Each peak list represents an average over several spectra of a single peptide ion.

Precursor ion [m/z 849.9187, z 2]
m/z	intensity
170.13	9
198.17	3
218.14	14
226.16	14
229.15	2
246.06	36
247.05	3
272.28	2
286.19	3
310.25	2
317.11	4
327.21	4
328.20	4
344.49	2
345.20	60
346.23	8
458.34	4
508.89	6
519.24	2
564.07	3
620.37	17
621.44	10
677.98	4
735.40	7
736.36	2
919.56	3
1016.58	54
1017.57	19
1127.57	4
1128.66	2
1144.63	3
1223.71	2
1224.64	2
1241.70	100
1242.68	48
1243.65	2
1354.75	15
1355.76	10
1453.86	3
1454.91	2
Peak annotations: [(218.14, "a2"), (229.15, "b2-NH3"), (246.06, "b2"), (272.28, "y2"), (317.11, "a3"), (327.21, "b3-H2O"), (345.20, "b3"), (458.34, "b4"), (508.89, "y9²⁺"), (519.24, "y4"), (564.07, "y10-H2O²⁺"), (620.37, "y5"), (677.98, "y12²⁺"), (735.40, "y6"), (736.36, "y6 iso1"), (919.56, "y8"), (1016.58, "y9"), (1017.57, "y9 iso1"), (1127.57, "y10-NH3"), (1128.66, "y10-NH3 iso1"), (1144.63, "y10"), (1223.71, "y11-H2O"), (1224.64, "y11-NH3"), (1241.70, "y11"), (1242.68, "y11 iso1"), (1354.75, "y12"), (1355.76, "y12 iso1"), (1453.86, "y13"), (1454.91, "y13 iso1")]
Possible identities:
#1 NMVLPQPALDTSC(+57.02)PR - 0.99
Modified residues: carbamidomethylation on C13 | Theoretical neutral mass: 1697.8229 Da | Explained intensity: 88% | Stretches of unproven order: N1-M2, A8-L9, S12-C13, P14-R15

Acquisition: The sample was sourced from Zea mays. Peptide fragmentation: HCD. Expect fragment mass errors of up to 0.5 m/z.